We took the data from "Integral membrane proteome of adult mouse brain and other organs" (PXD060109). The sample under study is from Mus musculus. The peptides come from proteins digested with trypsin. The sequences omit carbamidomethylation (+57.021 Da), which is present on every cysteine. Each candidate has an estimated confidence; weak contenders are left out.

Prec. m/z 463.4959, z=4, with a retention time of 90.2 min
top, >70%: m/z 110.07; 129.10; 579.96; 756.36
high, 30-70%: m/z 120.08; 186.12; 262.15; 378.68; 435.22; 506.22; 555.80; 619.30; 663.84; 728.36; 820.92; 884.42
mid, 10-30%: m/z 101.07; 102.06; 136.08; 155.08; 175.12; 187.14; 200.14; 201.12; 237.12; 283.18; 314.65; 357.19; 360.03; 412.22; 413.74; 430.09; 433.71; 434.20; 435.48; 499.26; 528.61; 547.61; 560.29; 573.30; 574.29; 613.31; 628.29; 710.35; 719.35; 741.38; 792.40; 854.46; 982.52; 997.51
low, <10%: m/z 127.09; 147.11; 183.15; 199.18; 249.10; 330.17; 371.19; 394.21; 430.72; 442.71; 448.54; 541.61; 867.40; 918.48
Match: IPGKETDLLQHLS[Formyl]ESR
How sure: probable, 85%
Competing matches: something else (unlikely, 15%)
Modified residues: formylation on S13
Theoretical neutral mass: 1849.9534 Da
Backbone bonds with an ion: 14 of 15
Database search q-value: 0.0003
From protein: Carnitine O-palmitoyltransferase 1, muscle isoform (Cpt1b, Q924X2)
Protein positions: 318-333
Precursor neutral mass: 1849.954 Da
Residues whose order the peaks leave open: S13-E14
What each peak is: 175.12 -> y1, 262.15 -> y2, 506.22 -> y4, 619.30 -> y5, 756.36 -> y6, 378.68 -> y6++, 884.42 -> y7, 442.71 -> y7++, 997.51 -> y8, 499.26 -> y8++, 555.80 -> y9++, 613.31 -> y10++, 663.84 -> y11++, 728.36 -> y12++, 792.40 -> y13++, 528.61 -> y13+++, 820.92 -> y14++, 547.61 -> y14+++, 579.96 -> y15+++, 435.22 -> y15++++, 741.38 -> b7, 371.19 -> b7++, 854.46 -> b8, 867.40 -> y7-NH3, 433.71 -> y7-H2O++, 434.20 -> y7-NH3++, 719.35 -> y12-H2O++, 183.15 -> a2, 127.09 -> PG-CO internal, 155.08 -> PG internal, 186.12 -> GK internal, 283.18 -> PGK internal, 330.17 -> TDL internal, 412.22 -> PGKE internal, 628.29 -> PGKETD internal, 101.07 -> immonium Q, 102.06 -> immonium E, 110.07 -> immonium H, 435.48 -> y15++++ isotope